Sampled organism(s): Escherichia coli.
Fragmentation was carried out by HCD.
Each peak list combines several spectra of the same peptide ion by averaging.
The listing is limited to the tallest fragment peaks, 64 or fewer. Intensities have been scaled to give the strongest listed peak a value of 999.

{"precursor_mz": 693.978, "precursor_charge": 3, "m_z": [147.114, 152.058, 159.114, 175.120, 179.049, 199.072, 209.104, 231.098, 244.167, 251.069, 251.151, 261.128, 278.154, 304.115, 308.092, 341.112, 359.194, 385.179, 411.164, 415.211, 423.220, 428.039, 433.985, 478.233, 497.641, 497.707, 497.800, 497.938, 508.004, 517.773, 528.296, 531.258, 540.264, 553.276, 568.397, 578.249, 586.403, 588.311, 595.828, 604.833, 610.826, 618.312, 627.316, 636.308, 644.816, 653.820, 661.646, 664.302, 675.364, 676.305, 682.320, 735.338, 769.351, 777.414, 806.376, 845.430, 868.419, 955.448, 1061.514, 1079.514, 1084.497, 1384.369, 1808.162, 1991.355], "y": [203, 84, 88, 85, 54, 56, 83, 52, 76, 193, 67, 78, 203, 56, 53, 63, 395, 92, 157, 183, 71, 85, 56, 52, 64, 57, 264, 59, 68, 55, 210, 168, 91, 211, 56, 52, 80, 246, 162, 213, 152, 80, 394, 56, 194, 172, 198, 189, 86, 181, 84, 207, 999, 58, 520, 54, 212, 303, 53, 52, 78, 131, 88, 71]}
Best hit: MAKHLFTS[Phospho]ESVSEGHPDK
Estimated probability: 60%
Other contenders: MAKHLFT[Phospho]SESVSEGHPDK (prob. 40%)
Same sequence; the site is what is uncertain.
Protein match: S-adenosylmethionine synthase (metK, P0A817)
What each peak is (first sequence):
147.114 → y1
359.194 → y3
385.179 → y7++
411.164 → internal SEGH
478.233 → y9++
553.276 → y5
664.302 → y6-H2O
682.320 → y6
769.351 → y7
868.419 → y8
955.448 → y9
1084.497 → y10